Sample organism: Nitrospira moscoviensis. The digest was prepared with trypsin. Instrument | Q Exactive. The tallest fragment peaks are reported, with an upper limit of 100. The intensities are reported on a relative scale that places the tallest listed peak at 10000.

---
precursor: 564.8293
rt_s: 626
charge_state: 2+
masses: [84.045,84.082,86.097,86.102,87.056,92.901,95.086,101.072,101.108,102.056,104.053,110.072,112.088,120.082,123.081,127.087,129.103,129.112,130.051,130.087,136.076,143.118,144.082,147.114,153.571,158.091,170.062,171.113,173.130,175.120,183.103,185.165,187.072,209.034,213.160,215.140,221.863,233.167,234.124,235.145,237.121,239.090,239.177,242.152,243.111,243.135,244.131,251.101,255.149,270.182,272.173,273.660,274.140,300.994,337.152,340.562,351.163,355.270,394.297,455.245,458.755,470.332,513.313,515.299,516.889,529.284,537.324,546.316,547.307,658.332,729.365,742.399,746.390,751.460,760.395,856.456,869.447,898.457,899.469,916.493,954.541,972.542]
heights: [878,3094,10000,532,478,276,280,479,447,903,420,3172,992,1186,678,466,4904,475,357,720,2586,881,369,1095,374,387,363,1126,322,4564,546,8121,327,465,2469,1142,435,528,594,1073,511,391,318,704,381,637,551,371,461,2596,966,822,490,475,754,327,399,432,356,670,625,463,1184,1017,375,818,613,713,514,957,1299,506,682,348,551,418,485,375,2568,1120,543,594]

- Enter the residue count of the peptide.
  Peptide length = 10 residues.

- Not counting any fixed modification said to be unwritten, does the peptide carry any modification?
  None.

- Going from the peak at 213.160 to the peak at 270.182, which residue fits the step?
  The spacing of 57.022 matches glycine (G), whose residue mass is 57.021.

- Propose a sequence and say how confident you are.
  VIGLAESQRR (confident)

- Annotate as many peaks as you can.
  y1+ +R = 175.120 | y4+ +SQR = 546.316 | y6+ +AE = 746.390 | y8+ +GL = 916.493 | y8++ = 458.755 | y9++ +I = 515.299 | b2+ +VI = 213.160 | b3+ +G = 270.182 | b9+ = 954.541 | y1-NH3+ = 158.091 | y4-NH3+ = 529.284 | y5-NH3+ = 658.332 | y6-NH3+ = 729.365 | y8-NH3+ = 899.469 | a2+ = 185.165 | int IG-CO = 143.118 | int IG = 171.113 | int GLA = 242.152 | immonium E-H2O = 84.045 | immonium L/I = 86.097 | immonium Q = 101.072 | immonium E = 102.056 | immonium R-NH3 = 112.088

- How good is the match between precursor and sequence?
  theoretical_mz=564.8278; error=+2.6 ppm.

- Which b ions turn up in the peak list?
  b2, b3 and b9.

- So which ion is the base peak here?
  The m/z 86.097 peak is immonium L/I, meaning the immonium ion of leucine or isoleucine.

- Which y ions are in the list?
  y1, y4, y6, y8 and y9.